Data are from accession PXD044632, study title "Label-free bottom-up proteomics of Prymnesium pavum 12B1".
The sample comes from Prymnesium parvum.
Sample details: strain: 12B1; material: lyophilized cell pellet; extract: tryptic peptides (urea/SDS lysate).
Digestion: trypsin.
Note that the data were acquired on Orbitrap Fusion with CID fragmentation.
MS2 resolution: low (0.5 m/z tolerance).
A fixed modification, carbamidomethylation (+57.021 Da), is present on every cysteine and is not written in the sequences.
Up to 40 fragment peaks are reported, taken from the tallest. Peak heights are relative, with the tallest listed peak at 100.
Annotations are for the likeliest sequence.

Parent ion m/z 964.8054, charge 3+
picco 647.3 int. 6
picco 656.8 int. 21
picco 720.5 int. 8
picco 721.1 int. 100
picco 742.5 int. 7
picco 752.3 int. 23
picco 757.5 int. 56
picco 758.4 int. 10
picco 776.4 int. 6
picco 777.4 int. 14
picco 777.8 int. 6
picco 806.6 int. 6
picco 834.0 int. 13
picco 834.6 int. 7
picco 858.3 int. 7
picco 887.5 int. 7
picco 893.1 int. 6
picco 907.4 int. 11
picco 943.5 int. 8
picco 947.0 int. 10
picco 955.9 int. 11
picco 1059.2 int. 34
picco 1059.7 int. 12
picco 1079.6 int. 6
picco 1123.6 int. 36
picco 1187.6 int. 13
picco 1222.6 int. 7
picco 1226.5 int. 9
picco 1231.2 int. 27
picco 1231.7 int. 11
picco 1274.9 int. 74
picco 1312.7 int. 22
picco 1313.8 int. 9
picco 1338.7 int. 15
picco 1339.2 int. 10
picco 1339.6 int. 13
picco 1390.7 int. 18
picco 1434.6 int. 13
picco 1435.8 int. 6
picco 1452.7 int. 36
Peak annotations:
y7 757.5
y12 1312.7
y12++ 656.8
y13++ 721.1
y14++ 777.4
y15++ 834.0
y16++ 907.4
y19++ 1059.2
y20++ 1123.6
y21++ 1187.6
y22++ 1231.2
y23++ 1274.9
y25++ 1338.7
y25+++ 893.1
b7 647.3
b8 776.4
b11 1079.6
b12 1226.5
b14 1452.7
b14-H2O 1434.6
y12 13C 1313.8
b14-H2O 13C 1435.8
Sequence: SEGASSQESTDFLIKPQQTTPPLDTSK - 99%
Modified residues: none; Formula: C123H198N32O48; Source protein: Uncharacterized protein (AB1Y20_015539, A0AB34K166); Residues: 14-40; Organism: Prymnesium parvum; Observed mass: 2891.394 Da